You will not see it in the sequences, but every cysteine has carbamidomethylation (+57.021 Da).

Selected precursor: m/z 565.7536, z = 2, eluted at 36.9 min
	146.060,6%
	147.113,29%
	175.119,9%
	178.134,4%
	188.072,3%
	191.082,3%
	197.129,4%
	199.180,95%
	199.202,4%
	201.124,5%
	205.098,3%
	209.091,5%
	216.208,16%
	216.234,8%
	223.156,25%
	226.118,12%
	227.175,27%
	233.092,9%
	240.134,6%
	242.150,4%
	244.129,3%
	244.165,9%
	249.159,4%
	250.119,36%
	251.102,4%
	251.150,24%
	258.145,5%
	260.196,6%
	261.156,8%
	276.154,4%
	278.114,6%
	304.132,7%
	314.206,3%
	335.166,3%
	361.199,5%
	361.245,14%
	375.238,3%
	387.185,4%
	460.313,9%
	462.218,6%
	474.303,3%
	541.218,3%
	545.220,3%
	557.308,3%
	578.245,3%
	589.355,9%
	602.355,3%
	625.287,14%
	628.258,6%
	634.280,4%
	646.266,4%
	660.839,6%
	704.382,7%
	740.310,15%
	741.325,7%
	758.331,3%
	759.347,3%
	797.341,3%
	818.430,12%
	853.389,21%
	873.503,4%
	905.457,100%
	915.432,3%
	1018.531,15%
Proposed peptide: NYLDYGEEK, 0.99
PTMs: none; Formula: C50H71N11O19; Theoretical neutral mass: 1129.4928 Da; Mass error: -0.1 ppm; Matched intensity: 20%; Precursor neutral mass: 1129.493 Da
Peak labels: y1 147.113, a2 250.119, y2-H2O 258.145, y2 276.154, b2 278.114, y3-H2O 387.185, y4 462.218, y5 625.287, y6 740.310, y7 853.389
Further peaks fit a co-eluting peptide: LLSNDEVTIK/2 at m/z 566.32, with b2 227.175, y2 260.196, b3 314.206, y3 361.245, y4 460.313, y5 589.355, y6 704.382, y7 818.430, y8 905.457

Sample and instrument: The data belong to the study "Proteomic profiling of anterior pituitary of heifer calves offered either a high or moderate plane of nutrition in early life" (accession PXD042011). Species of origin: Bos taurus. Experimental condition: material: anterior pituitary; time: 21 weeks of age. Proteolysis: trypsin. Tandem mass spectra were obtained on Q Exactive HF by means of HCD fragmentation.